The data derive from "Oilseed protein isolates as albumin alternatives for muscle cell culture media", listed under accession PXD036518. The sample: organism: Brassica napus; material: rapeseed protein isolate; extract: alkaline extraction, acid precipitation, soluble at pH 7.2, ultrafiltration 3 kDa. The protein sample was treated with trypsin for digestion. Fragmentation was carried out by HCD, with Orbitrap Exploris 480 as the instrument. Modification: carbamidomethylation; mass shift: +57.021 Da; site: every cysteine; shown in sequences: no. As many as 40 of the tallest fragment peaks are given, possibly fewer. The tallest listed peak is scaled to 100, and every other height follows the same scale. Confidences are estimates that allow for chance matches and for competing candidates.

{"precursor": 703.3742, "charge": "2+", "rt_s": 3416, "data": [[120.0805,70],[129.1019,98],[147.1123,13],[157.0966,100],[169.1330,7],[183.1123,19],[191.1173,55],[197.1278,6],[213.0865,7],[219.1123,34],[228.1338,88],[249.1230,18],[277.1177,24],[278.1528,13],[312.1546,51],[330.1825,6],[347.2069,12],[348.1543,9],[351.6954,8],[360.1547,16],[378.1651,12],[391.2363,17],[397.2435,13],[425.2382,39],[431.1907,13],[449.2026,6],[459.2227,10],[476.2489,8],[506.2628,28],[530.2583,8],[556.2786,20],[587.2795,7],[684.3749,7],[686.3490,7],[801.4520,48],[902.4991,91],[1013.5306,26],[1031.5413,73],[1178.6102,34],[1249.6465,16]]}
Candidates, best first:
1. GVAFETVPVDLMK, very strong
Modifications: none
Monoisotopic mass: 1404.7323 Da
Share of listed intensity explained: 94%
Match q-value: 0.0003
What each peak is: b2 (157.10) | a2 (129.10) | y8 (902.50) | b3 (228.13) | y9 (1031.54) | immonium F (120.08) | AF-CO internal (191.12) | PVD internal (312.15) | y7 (801.45) | PVDL internal (425.24) | AF internal (219.11) | y10 (1178.61) | y4 (506.26) | y9-H2O (1013.53) | FE internal (277.12) | PVDLM internal (556.28) | FE-CO internal (249.12) | y3 (391.24) | DLM internal (360.15) | y11 (1249.65) | y2 (278.15) | TVPV internal (397.24) | y1 (147.11) | FET internal (378.17) | VDLM internal (459.22) | AFE internal (348.15) | y6^2+ (351.70) | b6-H2O (587.28) | y6-H2O (684.37) | VP-CO internal (169.13) | b7-H2O (686.35) | AFET internal (449.20) | VP internal (197.13)